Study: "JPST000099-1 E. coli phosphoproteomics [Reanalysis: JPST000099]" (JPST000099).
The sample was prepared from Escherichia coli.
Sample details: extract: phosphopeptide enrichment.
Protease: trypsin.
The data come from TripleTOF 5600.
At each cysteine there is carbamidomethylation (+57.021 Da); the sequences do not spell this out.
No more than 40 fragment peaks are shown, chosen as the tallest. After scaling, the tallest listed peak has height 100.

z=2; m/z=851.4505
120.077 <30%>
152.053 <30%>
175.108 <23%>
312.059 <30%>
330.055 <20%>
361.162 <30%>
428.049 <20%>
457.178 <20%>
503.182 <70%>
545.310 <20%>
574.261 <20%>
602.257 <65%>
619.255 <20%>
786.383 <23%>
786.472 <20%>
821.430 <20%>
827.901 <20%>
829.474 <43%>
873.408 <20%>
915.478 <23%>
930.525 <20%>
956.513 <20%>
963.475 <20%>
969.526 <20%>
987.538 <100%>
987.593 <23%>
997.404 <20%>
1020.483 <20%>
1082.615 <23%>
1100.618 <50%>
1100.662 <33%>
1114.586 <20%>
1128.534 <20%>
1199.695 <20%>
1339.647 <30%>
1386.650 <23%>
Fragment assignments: y4 at 545.310 | y9 at 987.538 | y10 at 1100.618 | y11 at 1199.695 | b4 at 503.182 | b5 at 602.257 | b8 at 873.408 | y9-H2O at 969.526 | y10-H2O at 1082.615 | a5 at 574.261
Candidate sequences: {"[-17.0265]-QEFDVIGTVNALEQR": 0.90}
Molecular formula: C74H116N20O26 | Precursor mass error: +29.1 ppm | Share of listed intensity explained: 40% | Backbone bonds with an ion: 5 of 14 | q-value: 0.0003 | Source protein: 4-hydroxy-3-methylbut-2-en-1-yl diphosphate synthase (flavodoxin) (ispG, P62622) | Position in protein: 276-290 | Taxon: Escherichia coli | Neutral mass: 1700.886 Da | Order taken from the database: Q1-D4, G7-T8, V9-A11, L12-R15